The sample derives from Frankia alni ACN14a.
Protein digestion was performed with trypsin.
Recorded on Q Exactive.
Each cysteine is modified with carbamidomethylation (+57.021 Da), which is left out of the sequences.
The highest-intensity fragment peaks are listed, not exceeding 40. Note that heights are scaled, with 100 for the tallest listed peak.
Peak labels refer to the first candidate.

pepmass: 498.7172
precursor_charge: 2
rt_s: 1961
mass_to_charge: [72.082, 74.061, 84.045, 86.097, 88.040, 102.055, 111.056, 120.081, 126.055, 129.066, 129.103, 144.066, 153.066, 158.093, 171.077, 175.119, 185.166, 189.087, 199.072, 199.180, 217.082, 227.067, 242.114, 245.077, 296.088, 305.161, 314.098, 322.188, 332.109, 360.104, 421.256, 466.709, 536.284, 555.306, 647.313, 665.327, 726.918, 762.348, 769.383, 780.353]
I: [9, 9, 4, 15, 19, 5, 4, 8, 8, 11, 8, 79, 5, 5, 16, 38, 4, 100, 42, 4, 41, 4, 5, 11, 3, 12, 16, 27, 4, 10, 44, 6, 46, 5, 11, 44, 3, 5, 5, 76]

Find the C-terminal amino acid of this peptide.
Arginine (R).

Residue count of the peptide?
8 residues long.

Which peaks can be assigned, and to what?
175.119 [y1] | 322.188 [y2] | 421.256 [y3] | 536.284 [y4] | 665.327 [y5] | 780.353 [y6] | 217.082 [b2] | 332.109 [b3] | 158.093 [y1-NH3] | 305.161 [y2-NH3] | 647.313 [y5-H2O] | 762.348 [y6-H2O] | 199.072 [b2-H2O] | 314.098 [b3-H2O] | 88.040 [a1] | 189.087 [a2] | 227.067 [internal DE-H2O] | 245.077 [internal DE] | 360.104 [internal DED] | 72.082 [Imm-V] | 74.061 [Imm-T] | 84.045 [Imm-E-H2O] | 102.055 [Imm-E] | 120.081 [Imm-F]

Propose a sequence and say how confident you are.
DTDEDVFR (confidence 99%)

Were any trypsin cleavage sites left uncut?
There are none.